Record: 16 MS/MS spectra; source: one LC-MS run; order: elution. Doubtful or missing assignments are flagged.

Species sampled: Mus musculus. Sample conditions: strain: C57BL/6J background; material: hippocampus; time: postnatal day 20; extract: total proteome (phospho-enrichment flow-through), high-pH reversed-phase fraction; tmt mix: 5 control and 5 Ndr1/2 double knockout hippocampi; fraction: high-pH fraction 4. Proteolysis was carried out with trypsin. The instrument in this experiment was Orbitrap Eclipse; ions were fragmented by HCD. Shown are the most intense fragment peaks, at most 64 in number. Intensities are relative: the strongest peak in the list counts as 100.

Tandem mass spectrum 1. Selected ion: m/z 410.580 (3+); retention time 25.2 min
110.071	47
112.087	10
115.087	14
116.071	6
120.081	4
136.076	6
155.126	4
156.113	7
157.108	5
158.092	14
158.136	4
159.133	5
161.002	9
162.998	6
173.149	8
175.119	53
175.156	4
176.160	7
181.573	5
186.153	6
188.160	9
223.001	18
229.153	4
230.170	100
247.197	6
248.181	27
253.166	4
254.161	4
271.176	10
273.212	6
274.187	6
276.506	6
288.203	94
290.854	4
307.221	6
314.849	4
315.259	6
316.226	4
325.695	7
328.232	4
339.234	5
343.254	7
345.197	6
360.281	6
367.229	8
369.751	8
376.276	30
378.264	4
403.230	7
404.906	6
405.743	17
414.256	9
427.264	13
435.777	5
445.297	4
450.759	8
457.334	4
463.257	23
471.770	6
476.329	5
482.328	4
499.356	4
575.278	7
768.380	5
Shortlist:
#1 (+229.16)-IRRGDDLR, probability 50%
#2 (+229.16)-LRRGDDLR, probability 50%
Matched peaks, assuming the first: immonium R-NH3 112.09, y1-H2O 157.11, y1-NH3 158.09, y1 175.12, intact tag 230.17, y2-NH3 271.18, y2 288.20, a1 315.26, b3^2+ 328.23, b1 343.25, y3 403.23, precursor-NH3^3+ 404.91, b5-NH3^2+ 405.74, b5^2+ 414.26, b6-NH3^2+ 463.26, b6^2+ 471.77, b2-NH3 482.33, b2 499.36, y5 575.28

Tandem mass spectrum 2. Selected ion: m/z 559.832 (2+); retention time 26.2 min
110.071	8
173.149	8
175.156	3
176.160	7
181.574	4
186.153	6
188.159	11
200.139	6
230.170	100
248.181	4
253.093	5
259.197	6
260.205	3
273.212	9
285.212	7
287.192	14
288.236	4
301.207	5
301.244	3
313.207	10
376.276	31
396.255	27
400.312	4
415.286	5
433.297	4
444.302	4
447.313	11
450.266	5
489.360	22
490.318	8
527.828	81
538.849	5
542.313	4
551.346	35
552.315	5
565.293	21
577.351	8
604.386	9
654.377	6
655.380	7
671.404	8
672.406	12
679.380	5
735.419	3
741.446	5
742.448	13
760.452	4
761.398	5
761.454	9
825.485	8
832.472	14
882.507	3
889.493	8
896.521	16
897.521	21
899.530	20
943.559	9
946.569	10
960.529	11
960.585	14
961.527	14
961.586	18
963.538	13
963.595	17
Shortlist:
#1 (+229.16)-GPGTSGGK(+229.16), probability 90%
Modifications: a TMT 6/10/11-plex tag on the N-terminus and a TMT 6/10/11-plex tag on K8
Explained intensity: 25%
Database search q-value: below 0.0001
Matched peaks: intact tag 230.17, a1 259.20, b1 287.19, y1 376.28, y2-H2O 415.29, y2 433.30, y3 490.32, b4 542.31, y4 577.35, y6 735.42, y7 832.47

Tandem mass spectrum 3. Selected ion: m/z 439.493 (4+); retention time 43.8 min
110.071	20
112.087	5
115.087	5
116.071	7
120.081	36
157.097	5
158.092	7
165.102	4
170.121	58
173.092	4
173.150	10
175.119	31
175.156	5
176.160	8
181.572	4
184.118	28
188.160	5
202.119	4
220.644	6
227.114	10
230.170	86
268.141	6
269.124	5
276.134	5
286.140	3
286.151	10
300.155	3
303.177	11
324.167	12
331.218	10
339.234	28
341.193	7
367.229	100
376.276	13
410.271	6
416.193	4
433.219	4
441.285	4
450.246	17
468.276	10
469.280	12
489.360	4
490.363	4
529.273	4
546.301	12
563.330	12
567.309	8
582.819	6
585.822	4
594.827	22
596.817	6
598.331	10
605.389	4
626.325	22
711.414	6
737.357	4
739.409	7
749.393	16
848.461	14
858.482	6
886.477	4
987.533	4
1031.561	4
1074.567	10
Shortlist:
#1 (+229.16)-HAEPSRVGELFQR, probability 99%
Modifications: a TMT 6/10/11-plex tag on the N-terminus
Explained intensity: 67%
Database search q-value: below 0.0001
Matched peaks: immonium H 110.07, immonium R-NH3 112.09, immonium F 120.08, internal VG 157.10, y1-NH3 158.09, y1 175.12, b1^2+ 184.12, intact tag 230.17, internal FQ 276.13, internal VGE 286.14, y2-NH3 286.15, internal GEL 300.16, y2 303.18, a1 339.23, internal PSR 341.19, b1 367.23, a2 410.27, y3-NH3 433.22, y3 450.25, y9^2+ 546.30, y4 563.33, b3 567.31, y10-H2O^2+ 585.82, y10^2+ 594.83, b9^2+ 596.82, internal PSRVGE 626.33, y6 749.39, y7 848.46, y8-NH3 987.53, y9-NH3 1074.57

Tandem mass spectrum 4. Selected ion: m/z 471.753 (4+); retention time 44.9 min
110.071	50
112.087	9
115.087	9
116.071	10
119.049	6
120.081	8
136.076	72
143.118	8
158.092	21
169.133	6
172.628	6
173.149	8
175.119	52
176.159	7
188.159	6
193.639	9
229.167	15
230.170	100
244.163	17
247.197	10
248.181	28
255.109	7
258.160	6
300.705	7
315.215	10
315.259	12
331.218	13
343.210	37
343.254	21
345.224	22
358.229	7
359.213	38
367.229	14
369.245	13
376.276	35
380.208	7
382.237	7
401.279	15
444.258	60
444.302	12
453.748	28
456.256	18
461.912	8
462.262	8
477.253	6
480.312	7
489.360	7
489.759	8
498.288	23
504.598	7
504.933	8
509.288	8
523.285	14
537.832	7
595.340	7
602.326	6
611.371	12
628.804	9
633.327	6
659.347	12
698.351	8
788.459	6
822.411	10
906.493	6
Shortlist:
#1 (+229.16)-RELYDRYGEQGLR, probability 99%
Modifications: a TMT 6/10/11-plex tag on the N-terminus
Explained intensity: 43%
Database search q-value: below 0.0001
Matched peaks: immonium R-NH3 112.09, immonium Y 136.08, y1-NH3 158.09, y1 175.12, b1^2+ 193.64, intact tag 230.17, b2^2+ 258.16, y3 345.22, b5^2+ 453.75, y4-NH3 456.26, y8^2+ 489.76, b2-NH3 498.29, b6-NH3^2+ 523.29, y5 602.33, b3-NH3 611.37, y10^2+ 628.80, b8-NH3^2+ 633.33, y6 659.35, y7 822.41, b5 906.49

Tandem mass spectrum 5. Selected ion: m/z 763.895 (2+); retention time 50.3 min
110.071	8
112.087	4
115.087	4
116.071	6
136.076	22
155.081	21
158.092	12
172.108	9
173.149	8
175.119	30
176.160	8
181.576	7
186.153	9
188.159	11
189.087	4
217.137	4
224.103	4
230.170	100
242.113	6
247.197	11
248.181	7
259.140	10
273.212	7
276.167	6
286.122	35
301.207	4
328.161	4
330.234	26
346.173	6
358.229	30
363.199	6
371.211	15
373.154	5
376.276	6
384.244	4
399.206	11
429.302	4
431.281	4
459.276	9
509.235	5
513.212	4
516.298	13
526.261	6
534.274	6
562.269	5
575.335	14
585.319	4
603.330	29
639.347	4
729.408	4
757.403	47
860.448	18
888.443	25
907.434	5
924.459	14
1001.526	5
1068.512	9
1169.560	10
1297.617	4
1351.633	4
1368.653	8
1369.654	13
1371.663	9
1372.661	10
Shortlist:
#1 (+229.16)-QTGSPGMIYSTR, probability 99%
Modifications: a TMT 6/10/11-plex tag on the N-terminus
Explained intensity: 75%
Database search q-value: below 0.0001
Matched peaks: immonium R-NH3 112.09, immonium Y 136.08, internal PG 155.08, y1-NH3 158.09, y1 175.12, internal ST 189.09, internal GSP-H2O 224.10, intact tag 230.17, internal GSP 242.11, y2-NH3 259.14, y2 276.17, internal PGM 286.12, a1 330.23, y3-NH3 346.17, b1 358.23, y3 363.20, internal SPGM 373.15, internal PGMI 399.21, a2 431.28, b2 459.28, y4-NH3 509.24, b3 516.30, y4 526.26, internal PGMIY 562.27, a4 575.34, b4-H2O 585.32, b4 603.33, y5 639.35, a6 729.41, b6 757.40, a7 860.45, b7 888.44, y8-NH3 907.43, y8 924.46, b8 1001.53, y10 1068.51, y11 1169.56

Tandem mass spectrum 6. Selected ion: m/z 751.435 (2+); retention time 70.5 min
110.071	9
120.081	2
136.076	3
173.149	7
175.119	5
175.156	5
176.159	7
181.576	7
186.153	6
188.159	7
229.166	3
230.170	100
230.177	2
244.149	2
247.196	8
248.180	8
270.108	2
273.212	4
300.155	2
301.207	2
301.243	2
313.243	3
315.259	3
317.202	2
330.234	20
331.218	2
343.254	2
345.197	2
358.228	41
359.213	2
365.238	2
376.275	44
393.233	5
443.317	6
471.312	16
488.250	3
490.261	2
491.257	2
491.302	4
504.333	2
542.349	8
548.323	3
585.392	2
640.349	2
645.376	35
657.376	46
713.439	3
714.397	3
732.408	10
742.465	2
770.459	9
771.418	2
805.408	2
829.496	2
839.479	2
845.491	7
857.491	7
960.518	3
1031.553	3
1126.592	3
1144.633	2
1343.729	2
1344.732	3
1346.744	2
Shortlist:
#1 (+229.16)-QIADLSPGDK(+229.16), probability 99%
Modifications: a TMT 6/10/11-plex tag on the N-terminus and a TMT 6/10/11-plex tag on K10
Explained intensity: 74%
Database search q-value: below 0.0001
Matched peaks: intact tag 230.17, internal PGD 270.11, internal IAD 300.16, a1 330.23, b1 358.23, y1 376.28, a2 443.32, b2 471.31, y2 491.30, b3 542.35, y3 548.32, b4-NH3 640.35, y4 645.38, b4 657.38, y5-H2O 714.40, y5 732.41, a5 742.47, b5 770.46, a6 829.50, b6-H2O 839.48, y6 845.49, b6 857.49, y7 960.52, y8 1031.55, b9 1126.59, y9 1144.63

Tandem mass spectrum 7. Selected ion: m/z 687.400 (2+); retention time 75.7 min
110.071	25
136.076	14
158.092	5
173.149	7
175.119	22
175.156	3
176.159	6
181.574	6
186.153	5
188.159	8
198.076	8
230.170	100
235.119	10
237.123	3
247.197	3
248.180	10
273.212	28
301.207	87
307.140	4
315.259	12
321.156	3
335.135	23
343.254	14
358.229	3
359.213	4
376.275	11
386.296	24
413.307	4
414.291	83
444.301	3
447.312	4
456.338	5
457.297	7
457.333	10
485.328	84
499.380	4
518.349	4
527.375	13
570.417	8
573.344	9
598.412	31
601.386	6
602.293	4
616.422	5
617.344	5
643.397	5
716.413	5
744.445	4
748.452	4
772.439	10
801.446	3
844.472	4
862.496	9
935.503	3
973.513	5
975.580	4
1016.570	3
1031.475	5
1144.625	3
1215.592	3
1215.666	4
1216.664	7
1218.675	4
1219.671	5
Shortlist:
#1 (+229.16)-QGTTVQELLR, probability 90%
Modifications: a TMT 6/10/11-plex tag on the N-terminus
Explained intensity: 18%
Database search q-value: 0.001
Matched peaks: y1-NH3 158.09, y1 175.12, intact tag 230.17, b1 358.23, b4 617.34, b5 716.41, b6 844.47, b7 973.51, y9 1016.57

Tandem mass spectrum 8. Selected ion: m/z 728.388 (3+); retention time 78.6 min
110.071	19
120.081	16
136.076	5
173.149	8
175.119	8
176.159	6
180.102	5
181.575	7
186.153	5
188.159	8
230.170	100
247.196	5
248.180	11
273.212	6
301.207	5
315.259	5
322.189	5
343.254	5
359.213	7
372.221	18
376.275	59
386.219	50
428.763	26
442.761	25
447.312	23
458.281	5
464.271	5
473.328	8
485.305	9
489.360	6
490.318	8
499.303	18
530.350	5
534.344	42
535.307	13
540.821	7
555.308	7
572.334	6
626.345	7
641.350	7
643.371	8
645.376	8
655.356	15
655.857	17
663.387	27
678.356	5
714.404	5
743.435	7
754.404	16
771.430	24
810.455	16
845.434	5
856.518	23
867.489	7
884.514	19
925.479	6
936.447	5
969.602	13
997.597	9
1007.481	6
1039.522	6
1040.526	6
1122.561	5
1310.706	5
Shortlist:
#1 (+229.16)-RGEAQLLM(+15.99)NDFESAK(+229.16), probability 99%
Modifications: a TMT 6/10/11-plex tag on the N-terminus, oxidation on M8 and a TMT 6/10/11-plex tag on K15
Explained intensity: 66%
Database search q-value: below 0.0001
Matched peaks: immonium F 120.08, intact tag 230.17, b4^2+ 322.19, y1 376.28, b5^2+ 386.22, b6^2+ 442.76, y2 447.31, b7^2+ 499.30, y3 534.34, b3-NH3 555.31, b3 572.33, b4-NH3 626.35, b4 643.37, y4-H2O 645.38, y4 663.39, b10-H2O^2+ 678.36, a5 743.44, b5-NH3 754.40, b5 771.43, y5 810.46, a6 856.52, b6-NH3 867.49, b6 884.51, y6 925.48, a7 969.60, b7 997.60, y7 1039.52, y7 isotope 1040.53, y8-CH4SO 1122.56

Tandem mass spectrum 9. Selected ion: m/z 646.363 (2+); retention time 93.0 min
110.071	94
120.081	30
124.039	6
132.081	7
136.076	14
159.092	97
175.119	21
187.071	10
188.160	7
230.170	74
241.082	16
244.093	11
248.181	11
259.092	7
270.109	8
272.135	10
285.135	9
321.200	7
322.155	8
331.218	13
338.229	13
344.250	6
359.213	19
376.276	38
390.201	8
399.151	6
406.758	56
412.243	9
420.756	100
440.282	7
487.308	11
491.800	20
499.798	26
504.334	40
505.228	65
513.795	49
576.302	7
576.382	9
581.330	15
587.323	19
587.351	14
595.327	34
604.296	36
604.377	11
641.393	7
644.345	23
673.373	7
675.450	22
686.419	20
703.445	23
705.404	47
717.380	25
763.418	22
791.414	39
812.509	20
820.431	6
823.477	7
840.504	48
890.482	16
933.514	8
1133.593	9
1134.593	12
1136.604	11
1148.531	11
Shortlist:
#1 (+229.16)-EIDGFVLNR, probability 99%
Modifications: a TMT 6/10/11-plex tag on the N-terminus
Explained intensity: 24%
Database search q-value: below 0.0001
Matched peaks: immonium F 120.08, y1 175.12, intact tag 230.17, y2-NH3 272.14, a1 331.22, b1 359.21, b3 587.32, b4 644.35, y6 705.40, a5 763.42, b5 791.41, y7 820.43, b6 890.48, y8 933.51

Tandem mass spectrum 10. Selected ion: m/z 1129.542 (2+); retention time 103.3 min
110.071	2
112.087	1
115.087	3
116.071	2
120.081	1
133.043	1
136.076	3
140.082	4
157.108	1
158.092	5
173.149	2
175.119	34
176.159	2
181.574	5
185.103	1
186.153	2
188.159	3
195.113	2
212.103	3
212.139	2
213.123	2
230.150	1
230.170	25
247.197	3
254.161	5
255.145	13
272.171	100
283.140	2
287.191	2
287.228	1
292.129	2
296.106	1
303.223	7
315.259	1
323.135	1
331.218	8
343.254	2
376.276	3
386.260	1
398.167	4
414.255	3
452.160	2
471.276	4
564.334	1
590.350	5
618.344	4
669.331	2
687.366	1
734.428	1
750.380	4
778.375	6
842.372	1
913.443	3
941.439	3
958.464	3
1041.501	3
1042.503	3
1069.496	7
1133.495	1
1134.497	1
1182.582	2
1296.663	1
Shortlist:
#1 (+229.16)-TM(+15.99)GFC(+57.02)YQILTEPNADPR, probability 90%
Modifications: a TMT 6/10/11-plex tag on the N-terminus, oxidation on M2 and carbamidomethylation on C5
Explained intensity: 78%
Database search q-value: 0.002
Matched peaks: immonium R-NH3 112.09, immonium F 120.08, immonium C(cam) 133.04, immonium Y 136.08, y1-H2O 157.11, y1-NH3 158.09, y1 175.12, internal PN 212.10, intact tag 230.17, y2-H2O 254.16, y2-NH3 255.15, y2 272.17, internal PNA 283.14, internal YQ 292.13, a1 303.22, b1 331.22, internal PNAD 398.17, b2-CH4SO 414.26, internal C(+57.02)YQ 452.16, b3-CH4SO 471.28, b4-CH4SO 618.34, y6 669.33, b5-CH4SO 778.38, b5 842.37, b6-CH4SO 941.44, b7-CH4SO 1069.50, b7 1133.50, b7 isotope 1134.50, b8-CH4SO 1182.58

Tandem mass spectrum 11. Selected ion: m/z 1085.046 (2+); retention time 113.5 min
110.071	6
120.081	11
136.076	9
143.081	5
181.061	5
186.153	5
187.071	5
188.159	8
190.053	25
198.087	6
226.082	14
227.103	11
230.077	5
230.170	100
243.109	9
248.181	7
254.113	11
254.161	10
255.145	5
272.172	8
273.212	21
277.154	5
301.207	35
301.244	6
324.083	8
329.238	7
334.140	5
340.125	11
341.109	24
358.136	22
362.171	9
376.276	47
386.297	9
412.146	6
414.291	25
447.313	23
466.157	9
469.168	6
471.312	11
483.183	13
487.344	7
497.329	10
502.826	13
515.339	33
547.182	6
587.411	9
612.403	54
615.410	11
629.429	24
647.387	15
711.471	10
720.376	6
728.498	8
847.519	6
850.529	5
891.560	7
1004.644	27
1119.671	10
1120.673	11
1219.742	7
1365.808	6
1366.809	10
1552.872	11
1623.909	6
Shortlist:
#1 (+42.01)-M(+15.99)QNDAGEFVDLYVPRK(+229.16), probability 99%
Modifications: acetylation on the N-terminus, oxidation on M1 and a TMT 6/10/11-plex tag on K16
Explained intensity: 47%
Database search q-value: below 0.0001
Matched peaks: immonium F 120.08, immonium Y 136.08, b1 190.05, intact tag 230.17, b2-CH4SO 254.11, internal GEF 334.14, internal QND 358.14, internal FVD 362.17, y1 376.28, b4-CH4SO 483.18, b4 547.18, y3-NH3 612.40, y3 629.43, y4-NH3 711.47, y4 728.50, y5 891.56, y6 1004.64, y7 1119.67, y7 isotope 1120.67, y9 1365.81

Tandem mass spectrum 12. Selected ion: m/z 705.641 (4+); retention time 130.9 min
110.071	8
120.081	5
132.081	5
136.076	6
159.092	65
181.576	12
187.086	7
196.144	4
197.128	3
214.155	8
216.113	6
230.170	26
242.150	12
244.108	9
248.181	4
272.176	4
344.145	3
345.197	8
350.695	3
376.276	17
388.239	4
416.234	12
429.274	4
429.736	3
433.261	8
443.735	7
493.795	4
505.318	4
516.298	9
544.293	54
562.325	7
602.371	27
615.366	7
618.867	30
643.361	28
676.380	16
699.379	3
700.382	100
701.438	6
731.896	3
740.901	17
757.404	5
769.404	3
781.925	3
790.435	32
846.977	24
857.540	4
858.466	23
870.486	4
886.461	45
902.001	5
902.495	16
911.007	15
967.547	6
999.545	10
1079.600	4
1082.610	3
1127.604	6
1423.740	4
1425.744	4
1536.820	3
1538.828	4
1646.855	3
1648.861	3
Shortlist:
#1 (+229.16)-DAQVGWIQIVEDLHERVPEK(+229.16), probability 99%
Modifications: a TMT 6/10/11-plex tag on the N-terminus and a TMT 6/10/11-plex tag on K20
Explained intensity: 86%
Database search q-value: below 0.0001
Matched peaks: immonium H 110.07, immonium W 159.09, internal VP 197.13, internal IQ-CO 214.16, internal GW-CO 216.11, intact tag 230.17, internal IQ 242.15, internal GW 244.11, internal VED 344.15, b1 345.20, y1 376.28, a2 388.24, b2 416.23, y5^2+ 429.27, y6^2+ 493.80, y2 505.32, a3 516.30, b3 544.29, y7^2+ 562.33, y3 602.37, a4 615.37, y8^2+ 618.87, b4 643.36, y9^2+ 676.38, b5 700.38, y4 701.44, y10-H2O^2+ 731.90, y10^2+ 740.90, y11-NH3^2+ 781.93, y11^2+ 790.44, y12^2+ 846.98, y5 857.54, a6 858.47, b6 886.46, y13-H2O^2+ 902.00, y13-NH3^2+ 902.50, y13^2+ 911.01, y14^2+ 967.55, b7 999.55, b8 1127.60

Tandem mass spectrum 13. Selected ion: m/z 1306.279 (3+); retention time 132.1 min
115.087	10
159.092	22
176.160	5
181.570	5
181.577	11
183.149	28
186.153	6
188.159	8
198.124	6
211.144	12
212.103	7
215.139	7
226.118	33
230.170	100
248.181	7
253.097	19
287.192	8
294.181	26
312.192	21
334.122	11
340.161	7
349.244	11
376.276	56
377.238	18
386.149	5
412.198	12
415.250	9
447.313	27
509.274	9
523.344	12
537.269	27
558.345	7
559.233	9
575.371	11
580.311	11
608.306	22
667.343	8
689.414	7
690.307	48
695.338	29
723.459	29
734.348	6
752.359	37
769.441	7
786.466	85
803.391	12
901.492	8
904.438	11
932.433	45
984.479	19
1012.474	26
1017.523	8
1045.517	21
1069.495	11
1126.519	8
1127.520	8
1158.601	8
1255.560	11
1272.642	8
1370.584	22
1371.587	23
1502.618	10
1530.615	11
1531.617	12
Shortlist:
#1 (+229.16)-FC(+57.02)ASGPYGGEDC(+57.02)PQWM(+15.99)VPITISTSEDPNQAK(+229.16), probability 99%
Modifications: a TMT 6/10/11-plex tag on the N-terminus, carbamidomethylation on C2, carbamidomethylation on C12, oxidation on M16 and a TMT 6/10/11-plex tag on K31
Explained intensity: 75%
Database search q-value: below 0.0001
Matched peaks: immonium W 159.09, internal PI-CO 183.15, internal PQ-CO 198.12, internal PI 211.14, internal PN 212.10, internal IT 215.14, internal PQ 226.12, intact tag 230.17, internal PIT-H2O 294.18, internal PIT 312.19, internal WM(+15.99) 334.12, internal PNQ 340.16, a1 349.24, y1 376.28, b1 377.24, internal C(+57.02)PQ 386.15, internal PQW 412.20, y2 447.31, a2 509.27, b2 537.27, y3-NH3 558.35, internal PQWM(+15.99) 559.23, y3 575.37, a3 580.31, b3 608.31, a4 667.34, y4 689.41, b4 695.34, b5-H2O 734.35, b5 752.36, y5-NH3 769.44, y5 786.47, y6 901.49, a7 984.48, b7 1012.47, b8 1069.50, b9 1126.52, y29^3+ 1127.52, b10 1255.56, b11 1370.58, b11 isotope 1371.59, a12 1502.62, b12 1530.62, b12 isotope 1531.62

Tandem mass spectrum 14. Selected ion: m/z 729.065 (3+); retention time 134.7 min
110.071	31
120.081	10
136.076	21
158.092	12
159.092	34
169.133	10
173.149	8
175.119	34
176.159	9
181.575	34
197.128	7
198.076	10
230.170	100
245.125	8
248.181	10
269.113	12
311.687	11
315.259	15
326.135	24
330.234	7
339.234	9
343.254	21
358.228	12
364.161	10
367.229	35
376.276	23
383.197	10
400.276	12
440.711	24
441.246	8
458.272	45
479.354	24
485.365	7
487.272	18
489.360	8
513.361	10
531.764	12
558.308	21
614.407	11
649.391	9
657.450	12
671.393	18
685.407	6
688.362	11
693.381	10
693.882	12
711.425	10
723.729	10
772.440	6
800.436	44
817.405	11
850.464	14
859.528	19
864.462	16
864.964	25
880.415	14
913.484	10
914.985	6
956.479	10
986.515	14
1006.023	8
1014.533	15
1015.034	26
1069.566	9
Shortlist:
#1 (+229.16)-QEALEWLIRETEPVSR, probability 99%
Modifications: a TMT 6/10/11-plex tag on the N-terminus
Explained intensity: 45%
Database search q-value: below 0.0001
Matched peaks: y1-NH3 158.09, immonium W 159.09, y1 175.12, intact tag 230.17, y2-NH3 245.13, a1 330.23, b1 358.23, y4-NH3 441.25, y4 458.27, b2 487.27, b3 558.31, b4 671.39, y6 688.36, y11^2+ 693.38, y11^2+ isotope 693.88, a5 772.44, b5 800.44, y7 817.41, b12^2+ 864.46, b12^2+ isotope 864.96, y8-NH3 956.48, b6 986.52, y9-NH3 1069.57

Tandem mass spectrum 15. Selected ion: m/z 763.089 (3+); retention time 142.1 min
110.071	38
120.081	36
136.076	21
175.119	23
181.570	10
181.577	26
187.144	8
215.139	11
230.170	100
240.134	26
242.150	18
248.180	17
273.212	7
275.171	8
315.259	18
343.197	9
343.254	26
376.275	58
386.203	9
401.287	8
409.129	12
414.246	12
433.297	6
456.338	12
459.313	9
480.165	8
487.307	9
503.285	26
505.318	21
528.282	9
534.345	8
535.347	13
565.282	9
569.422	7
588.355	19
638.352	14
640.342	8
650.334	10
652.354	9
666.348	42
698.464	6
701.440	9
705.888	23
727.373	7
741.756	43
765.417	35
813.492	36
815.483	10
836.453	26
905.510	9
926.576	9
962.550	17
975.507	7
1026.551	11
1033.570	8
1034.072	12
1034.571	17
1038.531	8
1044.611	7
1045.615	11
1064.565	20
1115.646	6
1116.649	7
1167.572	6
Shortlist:
#1 (+229.16)-IIIEDLLEATRSPEVGM(+15.99)R, probability 90%
Modifications: a TMT 6/10/11-plex tag on the N-terminus and oxidation on M17
Explained intensity: 31%
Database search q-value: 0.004
Matched peaks: y1 175.12, y3-NH3^2+ 181.58, intact tag 230.17, a1 315.26, b1 343.25, y4-CH4SO 414.25, b2 456.34, b3 569.42, y6-CH4SO 640.34, b4 698.46, y7-CH4SO 727.37, precursor-CH4SO^3+ 741.76, b5 813.49, b14^2+ 905.51, b6 926.58

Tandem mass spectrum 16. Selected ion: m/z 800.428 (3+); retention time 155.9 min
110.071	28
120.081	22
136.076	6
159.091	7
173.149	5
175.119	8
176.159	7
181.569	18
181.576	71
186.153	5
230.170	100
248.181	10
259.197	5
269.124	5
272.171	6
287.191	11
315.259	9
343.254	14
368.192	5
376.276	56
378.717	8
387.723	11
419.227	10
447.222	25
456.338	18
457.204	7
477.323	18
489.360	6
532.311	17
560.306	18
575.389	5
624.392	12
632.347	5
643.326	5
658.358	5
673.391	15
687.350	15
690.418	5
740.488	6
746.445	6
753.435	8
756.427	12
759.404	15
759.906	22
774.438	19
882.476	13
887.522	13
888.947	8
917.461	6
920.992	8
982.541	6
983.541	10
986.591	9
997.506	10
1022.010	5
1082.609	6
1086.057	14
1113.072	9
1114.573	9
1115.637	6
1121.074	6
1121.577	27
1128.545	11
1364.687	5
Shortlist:
#1 (+229.16)-GC(+57.02)ILTLVERMDEEFTK(+229.16), probability 99%
Modifications: a TMT 6/10/11-plex tag on the N-terminus, carbamidomethylation on C2 and a TMT 6/10/11-plex tag on K16
Explained intensity: 52%
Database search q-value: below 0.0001
Matched peaks: immonium F 120.08, intact tag 230.17, a1 259.20, b1 287.19, y1 376.28, a2 419.23, b2 447.22, y2 477.32, a3 532.31, b3 560.31, y3 624.39, b4 673.39, a5 746.45, y4 753.44, b5-H2O 756.43, b11^2+ 759.40, b11^2+ isotope 759.91, b5 774.44, y5 882.48, b6 887.52, b7 986.59, y6 997.51, b8 1115.64, y7 1128.55